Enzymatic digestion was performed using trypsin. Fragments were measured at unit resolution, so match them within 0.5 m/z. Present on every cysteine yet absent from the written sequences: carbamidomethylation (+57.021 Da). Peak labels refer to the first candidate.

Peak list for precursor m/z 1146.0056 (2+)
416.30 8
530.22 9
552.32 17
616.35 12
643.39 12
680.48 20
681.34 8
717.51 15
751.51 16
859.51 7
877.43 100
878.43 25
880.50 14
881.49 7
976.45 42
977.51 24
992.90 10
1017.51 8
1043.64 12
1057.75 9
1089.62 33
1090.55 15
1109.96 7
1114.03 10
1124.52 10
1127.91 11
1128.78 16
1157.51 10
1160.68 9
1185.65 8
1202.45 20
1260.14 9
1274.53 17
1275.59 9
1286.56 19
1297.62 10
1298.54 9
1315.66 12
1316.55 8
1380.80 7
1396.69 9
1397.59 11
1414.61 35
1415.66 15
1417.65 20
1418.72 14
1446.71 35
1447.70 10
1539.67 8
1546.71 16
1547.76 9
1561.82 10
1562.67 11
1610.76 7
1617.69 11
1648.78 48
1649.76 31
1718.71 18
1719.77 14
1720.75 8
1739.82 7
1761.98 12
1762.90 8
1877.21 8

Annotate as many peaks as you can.
416.30 -> y4, 616.35 -> y6 +AE, 717.51 -> y7 +T, 877.43 -> y8 +C, 976.45 -> y9 +V, 1089.62 -> y10 +L, 1160.68 -> y11 +A, 1274.53 -> y12 +N, 1446.71 -> y14 +GD, 1561.82 -> y15 +D, 1648.78 -> y16 +S, 1761.98 -> y17 +I, 530.22 -> b5, 643.39 -> b6 +I, 1017.51 -> b10, 1202.45 -> b12 +NA, 1315.66 -> b13 +L, 1414.61 -> b14 +V, 859.51 -> y8-H2O, 1297.62 -> b13-H2O, 1396.69 -> b14-H2O, 1397.59 -> b14-NH3, 1546.71 -> a15, 878.43 -> y8 M+1, 977.51 -> y9 M+1, 1090.55 -> y10 M+1, 1275.59 -> y12 M+1, 1316.55 -> b13 M+1, 1415.66 -> b14 M+1, 1447.70 -> y14 M+1, 1562.67 -> y15 M+1, 1649.76 -> y16 M+1, 1762.90 -> y17 M+1

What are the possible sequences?
GEDDIISDGDNALVCTAEGSPR
Probability correct: 0.99
Close rivals: none close

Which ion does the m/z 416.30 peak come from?
What appears at m/z 416.30 is y4, namely the last 4 residues (GSPR), charge 1+.

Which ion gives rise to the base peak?
What appears at m/z 877.43 is y8, namely the last 8 residues (CTAEGSPR), charge 1+.

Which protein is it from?
ATP-dependent (S)-NAD(P)H-hydrate dehydratase (A0A8W8LG65), residues 233 to 254.